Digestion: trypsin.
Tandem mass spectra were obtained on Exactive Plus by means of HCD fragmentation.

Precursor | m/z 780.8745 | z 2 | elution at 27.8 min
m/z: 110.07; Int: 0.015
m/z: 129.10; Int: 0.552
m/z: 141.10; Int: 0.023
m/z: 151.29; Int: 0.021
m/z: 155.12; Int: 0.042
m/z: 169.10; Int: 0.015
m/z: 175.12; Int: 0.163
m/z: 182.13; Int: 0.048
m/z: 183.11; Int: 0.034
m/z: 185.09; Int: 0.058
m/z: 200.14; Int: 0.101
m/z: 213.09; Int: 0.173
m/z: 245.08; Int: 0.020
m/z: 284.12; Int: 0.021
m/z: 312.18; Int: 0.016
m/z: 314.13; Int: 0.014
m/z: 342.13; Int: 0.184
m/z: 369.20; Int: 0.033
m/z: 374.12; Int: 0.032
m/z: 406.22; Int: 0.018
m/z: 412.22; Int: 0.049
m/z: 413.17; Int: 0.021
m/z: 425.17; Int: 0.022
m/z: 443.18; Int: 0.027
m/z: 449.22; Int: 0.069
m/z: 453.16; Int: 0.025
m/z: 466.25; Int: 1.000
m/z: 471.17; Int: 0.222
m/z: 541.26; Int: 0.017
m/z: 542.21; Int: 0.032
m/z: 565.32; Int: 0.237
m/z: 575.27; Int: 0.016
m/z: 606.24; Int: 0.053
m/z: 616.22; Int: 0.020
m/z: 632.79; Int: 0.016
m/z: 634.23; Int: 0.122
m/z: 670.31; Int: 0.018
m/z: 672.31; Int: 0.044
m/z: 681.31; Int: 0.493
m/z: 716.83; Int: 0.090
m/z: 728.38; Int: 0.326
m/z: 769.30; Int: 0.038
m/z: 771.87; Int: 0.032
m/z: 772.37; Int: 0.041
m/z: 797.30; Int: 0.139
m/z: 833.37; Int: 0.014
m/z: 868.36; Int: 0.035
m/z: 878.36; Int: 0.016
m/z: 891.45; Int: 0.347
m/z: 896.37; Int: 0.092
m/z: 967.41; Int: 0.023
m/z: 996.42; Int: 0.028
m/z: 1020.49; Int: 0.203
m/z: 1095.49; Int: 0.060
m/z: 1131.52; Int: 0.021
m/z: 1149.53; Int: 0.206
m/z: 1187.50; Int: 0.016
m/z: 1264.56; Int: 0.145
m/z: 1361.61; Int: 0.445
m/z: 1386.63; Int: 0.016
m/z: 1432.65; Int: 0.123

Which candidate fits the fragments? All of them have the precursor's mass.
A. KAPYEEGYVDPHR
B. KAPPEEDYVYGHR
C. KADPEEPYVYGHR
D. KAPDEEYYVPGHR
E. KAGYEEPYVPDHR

Option D, KAPDEEYYVPGHR.

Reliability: firm, 99%
Identified fragments: 110.07: H immonium, 141.10: int(AP-CO), 169.10: int(AP), 175.12: y1, 182.13: b2-H2O, 183.11: b2-NH3, 185.09: int(PD-CO), 200.14: b2, 213.09: int(PD), 245.08: int(DE), 284.12: int(APD), 312.18: y2, 342.13: int(PDE), 369.20: y3, 374.12: int(DEE), 412.22: b4, 413.17: int(APDE), 449.22: y4-NH3, 466.25: y4, 471.17: int(PDEE), 541.26: b5, 565.32: y5, 575.27: y9 2+, 632.79: y10 2+, 634.23: int(PDEEY), 670.31: b6, 672.31: y11-H2O 2+, 681.31: y11 2+, 716.83: y12 2+, 728.38: y6, 771.87: parent-H2O 2+, 772.37: parent-NH3 2+, 797.30: int(PDEEYY), 833.37: b7, 891.45: y7, 1020.49: y8, 1095.49: b9, 1131.52: y9-H2O, 1149.53: y9, 1264.56: y10, 1361.61: y11, 1386.63: b12, 1432.65: y12